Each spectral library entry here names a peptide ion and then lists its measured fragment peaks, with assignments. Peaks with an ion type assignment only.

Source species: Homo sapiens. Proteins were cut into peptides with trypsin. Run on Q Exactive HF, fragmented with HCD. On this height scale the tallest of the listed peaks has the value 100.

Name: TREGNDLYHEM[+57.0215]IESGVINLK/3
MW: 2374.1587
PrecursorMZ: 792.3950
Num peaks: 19
241.130 8 b2-NH3
244.129 6 int. SGV
260.197 25 y2
357.213 16 y3-NH3
374.239 26 y3
487.325 9 y4
543.752 18 b9²⁺
608.272 28 b10²⁺
673.289 72 b6
730.446 31 y7
786.374 35 b7
814.369 10 b13-H2O²⁺
859.492 10 y8
921.439 23 a8
949.443 100 b8
972.575 7 y9
1058.487 7 b18²⁺
1086.491 24 b9
1215.537 11 b10
P(correct): 0.90